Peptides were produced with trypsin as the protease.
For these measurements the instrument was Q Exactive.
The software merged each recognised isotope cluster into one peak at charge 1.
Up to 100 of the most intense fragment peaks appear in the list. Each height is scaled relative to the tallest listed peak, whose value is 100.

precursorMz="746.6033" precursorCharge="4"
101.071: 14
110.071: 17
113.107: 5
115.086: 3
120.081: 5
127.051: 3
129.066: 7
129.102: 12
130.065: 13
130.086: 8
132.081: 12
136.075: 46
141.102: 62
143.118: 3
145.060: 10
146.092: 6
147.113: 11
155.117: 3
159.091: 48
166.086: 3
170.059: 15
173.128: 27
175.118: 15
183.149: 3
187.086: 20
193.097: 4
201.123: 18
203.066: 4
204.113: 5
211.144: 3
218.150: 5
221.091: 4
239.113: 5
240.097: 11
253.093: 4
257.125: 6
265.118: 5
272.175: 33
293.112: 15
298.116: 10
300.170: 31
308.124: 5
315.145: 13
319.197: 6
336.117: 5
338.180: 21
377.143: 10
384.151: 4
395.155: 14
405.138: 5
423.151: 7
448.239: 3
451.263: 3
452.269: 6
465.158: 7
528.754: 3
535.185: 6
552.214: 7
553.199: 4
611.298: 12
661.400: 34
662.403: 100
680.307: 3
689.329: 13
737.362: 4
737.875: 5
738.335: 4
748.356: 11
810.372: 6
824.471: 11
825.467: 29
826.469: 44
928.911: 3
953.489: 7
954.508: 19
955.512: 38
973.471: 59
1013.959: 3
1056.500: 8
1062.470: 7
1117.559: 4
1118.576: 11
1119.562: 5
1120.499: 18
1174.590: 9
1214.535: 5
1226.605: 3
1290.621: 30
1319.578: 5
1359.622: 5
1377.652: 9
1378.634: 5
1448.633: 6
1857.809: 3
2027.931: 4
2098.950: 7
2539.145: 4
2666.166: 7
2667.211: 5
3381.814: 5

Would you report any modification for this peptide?
Yes, oxidation on M17.

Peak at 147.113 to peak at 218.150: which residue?
The gap amounts to 71.037; the matching residue is alanine (A) at residue mass 71.037.

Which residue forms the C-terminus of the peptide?
Lysine, K.

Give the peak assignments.
y1 +K = 147.113, y2 +A = 218.150, y3 +T = 319.197, y4 +E = 448.239, y5 +Y = 611.298, y6 +H = 748.356, y8 +PQ = 973.471, y9 +M[+15.9949] = 1120.499, y11 +AV = 1290.621, y15²⁺ = 928.911, y17²⁺ +GL = 1013.959, b2 +IW = 300.170, y1-H2O = 129.102, y1-NH3 = 130.086, y2-NH3 = 201.123, y11-CH4SO = 1226.605, y22-NH3 = 2539.145, y23-NH3 = 2667.211, a2 = 272.175, int WAG = 315.145, imm. Q = 101.071, imm. H = 110.071, imm. Y = 136.075, imm. W = 159.091

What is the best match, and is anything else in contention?
IWQQGSWAGLHDWQAVM[+15.9949]PQHYETAK (98%)

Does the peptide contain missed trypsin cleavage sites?
No missed cleavages.

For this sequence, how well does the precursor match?
Calculation gives m/z 746.6041, hence an error of -1.0 ppm.

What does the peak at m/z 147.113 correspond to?
m/z 147.113 = y1; the last residue (K), charge 1+.